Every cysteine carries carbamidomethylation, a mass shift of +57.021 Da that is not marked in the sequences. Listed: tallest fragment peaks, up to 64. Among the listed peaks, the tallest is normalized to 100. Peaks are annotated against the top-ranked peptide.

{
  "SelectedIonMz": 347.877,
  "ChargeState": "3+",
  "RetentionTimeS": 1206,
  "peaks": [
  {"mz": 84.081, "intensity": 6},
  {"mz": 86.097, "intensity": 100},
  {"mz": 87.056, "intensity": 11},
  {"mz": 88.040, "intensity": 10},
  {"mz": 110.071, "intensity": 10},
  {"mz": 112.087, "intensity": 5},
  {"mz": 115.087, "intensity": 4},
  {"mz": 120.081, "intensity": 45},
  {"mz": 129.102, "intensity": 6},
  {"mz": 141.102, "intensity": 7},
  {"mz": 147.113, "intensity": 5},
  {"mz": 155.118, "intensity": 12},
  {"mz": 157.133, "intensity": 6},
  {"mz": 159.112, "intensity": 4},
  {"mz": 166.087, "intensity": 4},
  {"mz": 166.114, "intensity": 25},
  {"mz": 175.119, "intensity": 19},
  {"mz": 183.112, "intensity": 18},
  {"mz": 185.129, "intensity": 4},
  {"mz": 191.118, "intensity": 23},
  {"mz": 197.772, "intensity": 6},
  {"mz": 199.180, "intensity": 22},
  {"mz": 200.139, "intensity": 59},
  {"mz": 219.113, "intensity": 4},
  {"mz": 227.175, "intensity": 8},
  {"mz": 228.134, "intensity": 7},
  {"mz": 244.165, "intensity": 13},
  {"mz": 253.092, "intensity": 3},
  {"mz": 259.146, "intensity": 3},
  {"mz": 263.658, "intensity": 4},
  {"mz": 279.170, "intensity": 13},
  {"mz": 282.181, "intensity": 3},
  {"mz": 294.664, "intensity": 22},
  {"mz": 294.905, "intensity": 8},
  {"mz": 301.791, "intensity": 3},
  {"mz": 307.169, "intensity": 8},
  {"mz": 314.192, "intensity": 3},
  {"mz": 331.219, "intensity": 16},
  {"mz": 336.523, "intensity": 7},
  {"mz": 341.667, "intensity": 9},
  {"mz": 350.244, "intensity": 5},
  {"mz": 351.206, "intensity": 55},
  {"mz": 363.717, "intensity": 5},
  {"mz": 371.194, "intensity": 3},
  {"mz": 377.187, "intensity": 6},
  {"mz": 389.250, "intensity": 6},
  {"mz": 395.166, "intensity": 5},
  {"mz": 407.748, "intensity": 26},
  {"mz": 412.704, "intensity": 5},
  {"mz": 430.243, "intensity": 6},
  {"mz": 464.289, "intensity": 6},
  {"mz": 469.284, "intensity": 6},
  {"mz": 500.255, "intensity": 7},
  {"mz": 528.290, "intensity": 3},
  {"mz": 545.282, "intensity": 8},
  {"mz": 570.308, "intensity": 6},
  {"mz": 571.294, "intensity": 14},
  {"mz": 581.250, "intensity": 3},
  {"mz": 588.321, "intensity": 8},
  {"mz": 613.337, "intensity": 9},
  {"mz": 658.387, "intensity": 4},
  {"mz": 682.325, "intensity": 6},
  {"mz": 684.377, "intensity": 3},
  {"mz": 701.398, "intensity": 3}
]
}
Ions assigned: 175.12 [y1]; 331.22 [y2]; 166.11 [y2^2+]; 259.15 [y4^2+]; 588.32 [y5]; 294.66 [y5^2+]; 701.40 [y6]; 351.21 [y6^2+]; 407.75 [y7^2+]; 464.29 [y8^2+]; 228.13 [b2]; 314.19 [y2-NH3]; 500.26 [y4-NH3]; 570.31 [y5-H2O]; 571.29 [y5-NH3]; 684.38 [y6-NH3]; 87.06 [a1]; 200.14 [a2]; 157.13 [LA-CO internal]; 185.13 [LA internal]; 199.18 [LI-CO internal]; 227.18 [LI internal]; 371.19 [LAAD internal]; 86.10 [immonium L/I]; 88.04 [immonium D]; 112.09 [immonium R-NH3]
Assignment: NLILAADRR
P(correct): 99%
Modified residues: none; Formula: C44H80N16O13; Cleavages seen: 7 of 8; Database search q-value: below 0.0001; Taxon: Sordaria macrospora; Neutral mass: 1040.609 Da; Stretches of unproven order: A6-D7

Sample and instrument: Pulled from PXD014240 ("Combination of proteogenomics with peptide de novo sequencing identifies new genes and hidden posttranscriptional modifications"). Sample source (organism): Sordaria macrospora. Experimental condition: strain: R19027 (wild type); genotype: wild type; genome: PRJNA391581; material: mycelium; time: 7 days; medium: BMM liquid medium; method: trypsin digestion, pH 8. The proteins had been digested by trypsin.